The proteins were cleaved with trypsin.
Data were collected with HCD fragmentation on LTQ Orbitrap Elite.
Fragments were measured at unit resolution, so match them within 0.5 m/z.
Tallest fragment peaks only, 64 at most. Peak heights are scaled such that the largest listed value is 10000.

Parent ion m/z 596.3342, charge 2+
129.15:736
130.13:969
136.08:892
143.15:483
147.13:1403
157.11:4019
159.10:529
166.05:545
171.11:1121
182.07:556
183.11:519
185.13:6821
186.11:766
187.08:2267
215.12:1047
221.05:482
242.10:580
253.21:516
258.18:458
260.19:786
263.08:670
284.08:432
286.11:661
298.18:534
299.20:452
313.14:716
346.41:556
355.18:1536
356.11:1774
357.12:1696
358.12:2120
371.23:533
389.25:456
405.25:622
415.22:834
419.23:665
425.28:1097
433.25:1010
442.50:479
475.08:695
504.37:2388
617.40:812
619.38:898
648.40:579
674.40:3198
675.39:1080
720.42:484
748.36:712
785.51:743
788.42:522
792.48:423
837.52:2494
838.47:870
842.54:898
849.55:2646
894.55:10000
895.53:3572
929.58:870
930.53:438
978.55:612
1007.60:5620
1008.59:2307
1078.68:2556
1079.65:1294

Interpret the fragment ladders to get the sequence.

Precursor at m/z 596.3342 and 2+, hence neutral mass 1190.654 Da.

The y series is read from the C-terminus and starts from water plus a proton (19.018):
y1 147.13: +128.11 = K/Q
y2 260.19: +113.06 = L/I
y3 389.25: +129.06 = E
y5 617.40: +228.15 = possibly D + L/I, or E + V, or M + P, or N + N
y6 674.40: +57.00 = G
y7 837.52: +163.12 = Y
y8 894.55: +57.03 = G
y9 1007.60: +113.05 = L/I
y10 1078.68: +71.08 = A
From: last y ion; to: whole peptide (MH+); difference: 112.98 = L/I

b series (read from the N-terminus; start 1.007, a proton):
b2 185.13: +184.12 = possibly A + L/I, or P + S
b3 298.18: +113.05 = L/I
b4 355.18: +57.00 = G

Combined: LALGYG<228.15>EL(K/Q). These steps give only the mass of each gap. Leu and Ile weigh the same, so both are written L.

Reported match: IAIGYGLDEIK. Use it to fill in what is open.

The gap of 228.15 is LD, calculated 228.111.
The peptide's calculated mass is 1190.655 Da.

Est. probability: 99%
Annotated peaks:
mz,ion
129.15,y(1)-H2O
130.13,y(1)-NH3
136.08,imm(Y)
147.13,y(1)
157.11,a(2)
185.13,b(2)
260.19,y(2)
298.18,b(3)
355.18,b(4)
371.23,y(3)-H2O
389.25,y(3)
419.23,y(7)++
504.37,y(4) or y(9)++
617.40,y(5)
674.40,y(6)
675.39,y(6) 13C
785.51,b(8)-H2O
837.52,y(7)
838.47,y(7) 13C
894.55,y(8)
895.53,y(8) 13C
1007.60,y(9)
1008.59,y(9) 13C
1078.68,y(10)
1079.65,y(10) 13C